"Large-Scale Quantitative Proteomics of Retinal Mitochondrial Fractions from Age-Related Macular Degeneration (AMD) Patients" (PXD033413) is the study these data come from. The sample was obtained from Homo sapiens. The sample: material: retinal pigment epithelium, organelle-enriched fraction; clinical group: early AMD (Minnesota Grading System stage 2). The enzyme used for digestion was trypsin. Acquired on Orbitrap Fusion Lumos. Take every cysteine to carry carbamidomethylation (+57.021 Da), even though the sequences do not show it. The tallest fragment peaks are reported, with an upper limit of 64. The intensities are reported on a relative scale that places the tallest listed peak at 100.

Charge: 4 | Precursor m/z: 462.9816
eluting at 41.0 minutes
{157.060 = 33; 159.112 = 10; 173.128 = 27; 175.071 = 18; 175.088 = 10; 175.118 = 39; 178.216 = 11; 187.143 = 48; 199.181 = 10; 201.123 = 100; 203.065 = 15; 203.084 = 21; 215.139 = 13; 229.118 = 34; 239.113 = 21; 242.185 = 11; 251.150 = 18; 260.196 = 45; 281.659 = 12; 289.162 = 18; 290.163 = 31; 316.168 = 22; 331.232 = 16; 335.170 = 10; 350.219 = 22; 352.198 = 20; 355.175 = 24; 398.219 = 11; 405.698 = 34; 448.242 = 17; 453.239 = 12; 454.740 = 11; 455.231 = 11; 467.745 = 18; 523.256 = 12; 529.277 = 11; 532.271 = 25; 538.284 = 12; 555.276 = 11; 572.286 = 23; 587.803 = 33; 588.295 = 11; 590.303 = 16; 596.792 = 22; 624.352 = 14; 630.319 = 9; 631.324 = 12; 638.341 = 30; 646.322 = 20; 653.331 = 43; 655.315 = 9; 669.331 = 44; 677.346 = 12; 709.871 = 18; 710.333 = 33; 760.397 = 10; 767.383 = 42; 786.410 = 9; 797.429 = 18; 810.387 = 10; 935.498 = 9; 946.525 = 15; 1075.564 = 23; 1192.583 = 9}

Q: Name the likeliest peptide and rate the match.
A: SDIDLLEEHKHELDR, firm

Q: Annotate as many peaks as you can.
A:
- 175.071: a2
- 175.118: y1
- 203.065: b2
- 335.170: y5(2+)
- 355.175: y8(3+)
- 467.745: y7(2+)
- 523.256: y8-18(2+)
- 532.271: y4
- 596.792: y9(2+)
- 653.331: y10(2+)
- 669.331: y5
- 709.871: y11(2+)
- 767.383: y12(2+)
- 797.429: y6
- 1192.583: y9

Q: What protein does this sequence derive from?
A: Disheveled-associated activator of morphogenesis 1 (DAAM1, Q9Y4D1), residues 739 to 753.

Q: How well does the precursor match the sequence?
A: Theoretical m/z = 462.9826, thus error = -2.2 ppm.

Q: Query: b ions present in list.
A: b2.

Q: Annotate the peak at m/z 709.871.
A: m/z 709.871 is y11(2+): the last 11 residues (LLEEHKHELDR), charge 2+.